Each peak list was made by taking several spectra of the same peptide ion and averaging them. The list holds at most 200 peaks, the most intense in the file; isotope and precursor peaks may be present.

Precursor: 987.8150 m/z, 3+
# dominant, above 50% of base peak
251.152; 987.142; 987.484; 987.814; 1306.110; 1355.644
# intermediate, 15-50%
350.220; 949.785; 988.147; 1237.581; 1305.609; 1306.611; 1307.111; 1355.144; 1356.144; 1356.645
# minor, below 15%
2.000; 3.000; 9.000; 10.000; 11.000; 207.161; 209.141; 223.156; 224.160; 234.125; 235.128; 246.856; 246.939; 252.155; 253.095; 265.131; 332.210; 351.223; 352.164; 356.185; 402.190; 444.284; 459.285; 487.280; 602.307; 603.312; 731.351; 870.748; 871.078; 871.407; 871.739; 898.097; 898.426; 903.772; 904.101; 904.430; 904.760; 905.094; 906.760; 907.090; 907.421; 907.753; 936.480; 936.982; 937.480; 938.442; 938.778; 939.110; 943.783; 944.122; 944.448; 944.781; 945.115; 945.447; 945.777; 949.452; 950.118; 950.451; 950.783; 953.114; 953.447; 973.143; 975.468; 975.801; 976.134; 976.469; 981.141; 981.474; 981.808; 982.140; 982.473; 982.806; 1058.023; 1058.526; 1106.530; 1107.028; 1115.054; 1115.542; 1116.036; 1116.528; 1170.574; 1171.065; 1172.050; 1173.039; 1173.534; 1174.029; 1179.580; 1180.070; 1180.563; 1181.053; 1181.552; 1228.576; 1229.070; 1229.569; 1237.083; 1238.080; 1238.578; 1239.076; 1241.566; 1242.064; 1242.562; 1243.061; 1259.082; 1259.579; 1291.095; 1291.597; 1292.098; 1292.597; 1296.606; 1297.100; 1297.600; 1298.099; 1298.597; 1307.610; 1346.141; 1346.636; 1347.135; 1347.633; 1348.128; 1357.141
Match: LHVHDENNECGIGDVVEIRECRPLSK
ID confidence: 60%
Not ruled out: none
Peaks accounted for: a2 (223.156), a2 iso1 (224.160), b2 (251.152), b2 iso1 (252.155), b3-H2O (332.210), b3 (350.220), b3 iso1 (351.223), VHD internal (352.164), y4 (444.284), a4 (459.285), b4 (487.280), b5 (602.307), b5 iso1 (603.312), b6 (731.351), y23+++ (871.407), y23+++ iso1 (871.739), y24+++ (904.430), y24+++ iso1 (904.760), y24+++ iso2 (905.094), y25+++ (950.118), y25+++ iso1 (950.451), y25+++ iso2 (950.783), parent+++ (987.814), parent+++ iso1 (988.147)

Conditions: The sample was obtained from Escherichia coli. Precursors were fragmented using HCD.